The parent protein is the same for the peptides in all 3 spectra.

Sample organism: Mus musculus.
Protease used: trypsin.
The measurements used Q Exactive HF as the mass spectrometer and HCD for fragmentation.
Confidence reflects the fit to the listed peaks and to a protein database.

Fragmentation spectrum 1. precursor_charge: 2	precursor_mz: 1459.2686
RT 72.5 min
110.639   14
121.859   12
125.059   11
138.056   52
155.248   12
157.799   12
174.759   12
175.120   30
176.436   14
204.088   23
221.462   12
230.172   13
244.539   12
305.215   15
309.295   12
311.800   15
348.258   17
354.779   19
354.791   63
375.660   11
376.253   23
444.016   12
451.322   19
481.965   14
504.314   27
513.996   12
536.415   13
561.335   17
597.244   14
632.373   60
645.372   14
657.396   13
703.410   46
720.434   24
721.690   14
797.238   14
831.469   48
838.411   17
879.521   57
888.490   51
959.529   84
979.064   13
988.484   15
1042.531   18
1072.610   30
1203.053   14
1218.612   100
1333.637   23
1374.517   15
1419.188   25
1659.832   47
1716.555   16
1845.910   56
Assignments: {"y1 +R": 175.12, "y5": 645.37, "y10": 1218.61, "y11 +D": 1333.64, "y15": 1659.83, "y16 +W": 1845.91, "b1 +[TMTpro]-A": 376.25, "b2 +Q": 504.31, "b3 +G": 561.34, "b4 +A": 632.37, "b5 +A": 703.41, "b6 +Q": 831.47, "b7 +G": 888.49, "b8 +A": 959.53, "b9 +I": 1072.61, "a1": 348.26, "tag ion": 305.22}
Peptide: [TMTpro]-AQGAAQGAIWGAVVDTQNTEQTLQR
Est. probability: 0.99

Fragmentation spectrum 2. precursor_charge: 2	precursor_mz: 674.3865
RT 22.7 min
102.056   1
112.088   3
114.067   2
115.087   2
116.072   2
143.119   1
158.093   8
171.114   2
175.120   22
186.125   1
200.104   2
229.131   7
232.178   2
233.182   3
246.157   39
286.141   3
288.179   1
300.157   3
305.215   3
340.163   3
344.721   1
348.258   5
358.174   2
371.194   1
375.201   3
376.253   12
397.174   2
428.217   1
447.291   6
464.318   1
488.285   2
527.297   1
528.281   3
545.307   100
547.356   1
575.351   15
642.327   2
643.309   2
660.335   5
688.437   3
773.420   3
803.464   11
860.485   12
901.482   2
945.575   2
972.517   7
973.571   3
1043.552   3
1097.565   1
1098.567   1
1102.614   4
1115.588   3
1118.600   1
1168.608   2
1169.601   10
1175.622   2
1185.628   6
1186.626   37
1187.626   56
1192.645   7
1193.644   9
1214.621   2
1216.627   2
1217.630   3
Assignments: {"y1 +R": 175.12, "y2 +A": 246.16, "y3 +E": 375.20, "y4 +L": 488.29, "y5 +G": 545.31, "y6 +D": 660.34, "y7 +L": 773.42, "y8 +Q": 901.48, "y9 +A": 972.52, "b1 +[TMTpro]-A": 376.25, "b2 +A": 447.29, "b3 +Q": 575.35, "b4 +L": 688.44, "b5 +D": 803.46, "b6 +G": 860.49, "b7 +L": 973.57, "b8 +E": 1102.61, "y1-NH3": 158.09, "y2-NH3": 229.13, "y3-NH3": 358.17, "y5-H2O": 527.30, "y5-NH3": 528.28, "y6-H2O": 642.33, "y6-NH3": 643.31, "a1": 348.26, "a3": 547.36, "a7": 945.58, "internal GL-CO": 143.12, "internal GL": 171.11, "internal AQ": 200.10, "internal LDG": 286.14, "internal GLE": 300.16, "internal GLEA": 371.19, "internal AQLD": 428.22, "E immonium": 102.06, "R-NH3 immonium": 112.09, "tag ion": 305.22}
Peptide: [TMTpro]-AAQLDGLEAR
Est. probability: 0.99

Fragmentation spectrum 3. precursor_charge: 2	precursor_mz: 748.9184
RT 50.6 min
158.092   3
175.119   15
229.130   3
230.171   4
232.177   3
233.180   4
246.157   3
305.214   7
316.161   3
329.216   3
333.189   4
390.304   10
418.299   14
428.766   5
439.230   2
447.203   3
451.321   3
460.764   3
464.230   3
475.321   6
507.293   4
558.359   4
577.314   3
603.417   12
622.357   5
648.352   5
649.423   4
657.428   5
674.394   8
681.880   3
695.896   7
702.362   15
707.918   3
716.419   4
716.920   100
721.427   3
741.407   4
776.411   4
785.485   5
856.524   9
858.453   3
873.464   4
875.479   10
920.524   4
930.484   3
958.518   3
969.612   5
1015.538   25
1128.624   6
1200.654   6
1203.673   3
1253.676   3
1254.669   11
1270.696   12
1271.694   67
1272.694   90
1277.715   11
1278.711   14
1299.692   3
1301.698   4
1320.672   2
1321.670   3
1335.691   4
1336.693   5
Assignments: {"y1 +R": 175.12, "y2 +A": 246.16, "y3 +S": 333.19, "y4 +M": 464.23, "y5 +I": 577.31, "y6 +A": 648.35, "y7 +Q": 776.41, "y8 +V": 875.48, "b1 +[TMTpro]-L": 418.30, "b2 +G": 475.32, "b3 +M[Oxidation]": 622.36, "b4 +V": 721.43, "b6 +QA": 920.52, "y1-NH3": 158.09, "y2-NH3": 229.13, "y3-NH3": 316.16, "y4-NH3": 447.20, "y8-NH3": 858.45, "y9-CH4SO": 958.52, "y10-CH4SO": 1015.54, "b3-CH4SO": 558.36, "b4-CH4SO": 657.43, "b5-CH4SO": 785.49, "b6-CH4SO": 856.52, "b7-CH4SO": 969.61, "a1": 390.30, "precursor-CH4SO^2": 716.92, "tag ion": 305.21}
Peptide: [TMTpro]-LGM[Oxidation]VQAIMSAR
Est. probability: 0.99

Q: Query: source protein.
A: Laminin subunit beta-2 (Lamb2, Q61292).